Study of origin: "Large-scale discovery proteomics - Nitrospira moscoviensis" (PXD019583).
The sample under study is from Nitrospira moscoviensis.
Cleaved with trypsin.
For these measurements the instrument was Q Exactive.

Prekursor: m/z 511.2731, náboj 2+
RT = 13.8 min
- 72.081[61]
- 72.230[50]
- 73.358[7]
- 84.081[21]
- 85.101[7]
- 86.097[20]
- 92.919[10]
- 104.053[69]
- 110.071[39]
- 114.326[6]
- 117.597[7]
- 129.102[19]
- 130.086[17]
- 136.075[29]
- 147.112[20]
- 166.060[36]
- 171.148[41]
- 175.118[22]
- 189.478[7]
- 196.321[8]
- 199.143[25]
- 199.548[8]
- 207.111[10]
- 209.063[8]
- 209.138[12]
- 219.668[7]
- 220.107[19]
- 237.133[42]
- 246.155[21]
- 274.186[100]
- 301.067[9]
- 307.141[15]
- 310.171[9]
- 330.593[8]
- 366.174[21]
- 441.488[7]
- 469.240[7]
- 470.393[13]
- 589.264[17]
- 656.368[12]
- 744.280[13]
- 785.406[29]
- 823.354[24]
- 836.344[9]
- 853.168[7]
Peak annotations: [(175.12, "y1"), (274.19, "y2"), (656.37, "y6"), (785.41, "y7"), (237.13, "b2"), (366.17, "b3"), (469.24, "y4-NH3"), (209.14, "a2"), (72.08, "Imm-V"), (110.07, "Imm-H")]
Suggested sequence: VHEVAPDVR (0.99)
Modifications: none; Calculated monoisotopic mass: 1020.5352 Da; Error: -3.5 ppm; Protein: Porphobilinogen deaminase (hemC, A0A0K2GB73); Residues: 32-40; Observed mass: 1020.532 Da; Order taken from the database: V1-H2, V4-D7